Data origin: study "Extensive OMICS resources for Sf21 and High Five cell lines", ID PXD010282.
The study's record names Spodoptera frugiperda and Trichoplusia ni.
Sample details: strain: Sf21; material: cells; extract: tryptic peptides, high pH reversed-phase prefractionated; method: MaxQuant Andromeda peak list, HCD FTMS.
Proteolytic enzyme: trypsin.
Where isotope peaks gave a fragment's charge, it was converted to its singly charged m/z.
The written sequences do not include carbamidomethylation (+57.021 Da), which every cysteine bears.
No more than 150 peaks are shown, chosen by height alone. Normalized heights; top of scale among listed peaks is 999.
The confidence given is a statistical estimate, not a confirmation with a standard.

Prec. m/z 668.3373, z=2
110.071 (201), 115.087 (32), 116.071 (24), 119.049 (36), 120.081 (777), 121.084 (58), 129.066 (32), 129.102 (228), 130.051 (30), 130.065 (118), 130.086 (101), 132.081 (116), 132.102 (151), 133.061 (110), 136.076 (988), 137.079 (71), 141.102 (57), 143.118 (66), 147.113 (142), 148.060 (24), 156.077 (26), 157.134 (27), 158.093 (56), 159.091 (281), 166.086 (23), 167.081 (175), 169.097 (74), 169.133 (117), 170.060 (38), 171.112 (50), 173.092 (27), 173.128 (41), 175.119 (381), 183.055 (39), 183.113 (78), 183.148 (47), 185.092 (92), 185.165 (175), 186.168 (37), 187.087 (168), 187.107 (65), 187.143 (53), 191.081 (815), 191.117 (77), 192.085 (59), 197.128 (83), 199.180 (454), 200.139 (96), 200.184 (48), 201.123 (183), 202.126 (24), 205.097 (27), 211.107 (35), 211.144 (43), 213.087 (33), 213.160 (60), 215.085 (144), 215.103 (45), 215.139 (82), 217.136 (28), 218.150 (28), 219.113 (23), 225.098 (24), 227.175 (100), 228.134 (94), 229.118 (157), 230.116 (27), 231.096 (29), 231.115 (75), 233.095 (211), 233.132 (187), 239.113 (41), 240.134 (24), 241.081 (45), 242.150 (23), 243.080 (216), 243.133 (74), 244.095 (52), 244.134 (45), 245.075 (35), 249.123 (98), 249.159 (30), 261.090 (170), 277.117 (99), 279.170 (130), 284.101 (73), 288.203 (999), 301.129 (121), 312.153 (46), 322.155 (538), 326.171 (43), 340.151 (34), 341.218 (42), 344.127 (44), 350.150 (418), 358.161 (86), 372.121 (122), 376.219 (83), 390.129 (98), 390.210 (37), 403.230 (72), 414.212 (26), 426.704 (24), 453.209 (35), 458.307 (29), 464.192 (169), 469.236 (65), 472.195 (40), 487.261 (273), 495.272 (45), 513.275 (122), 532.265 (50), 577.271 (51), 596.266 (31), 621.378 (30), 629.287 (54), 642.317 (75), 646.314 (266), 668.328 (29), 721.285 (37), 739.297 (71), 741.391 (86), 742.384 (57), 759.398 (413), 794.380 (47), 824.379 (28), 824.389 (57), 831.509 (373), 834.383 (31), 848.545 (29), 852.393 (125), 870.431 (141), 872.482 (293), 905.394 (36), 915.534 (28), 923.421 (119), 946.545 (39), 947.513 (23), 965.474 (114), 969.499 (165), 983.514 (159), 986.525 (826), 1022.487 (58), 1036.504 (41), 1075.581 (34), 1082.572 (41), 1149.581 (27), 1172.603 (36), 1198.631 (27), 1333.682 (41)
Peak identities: immonium Y = 136.076, immonium Y iso1 = 137.079, y1-NH3+ = 158.093, immonium W = 159.091, y1+ = 175.119, y2+ = 288.203, a2+ = 322.155, internal-EDI-H2O = 340.151, internal-NLL = 341.218, b2+ = 350.150, internal-EDI = 358.161, y3+ = 403.230, internal-WNL = 414.212, b3+ = 464.192, b4+ = 577.271, y5-NH3+ = 629.287, y5+ = 646.314, y6-H2O+ = 741.391, y6+ = 759.398, y7+ = 872.482, y8-NH3+ = 969.499, y8+ = 986.525, y9+ = 1172.603
First choice: YWNLLNEDIR, confident
Chemical formula: C61H90N16O18
Monoisotopic mass: 1334.6619 Da
Error: -1.4 ppm
Bonds covered: 8 of 9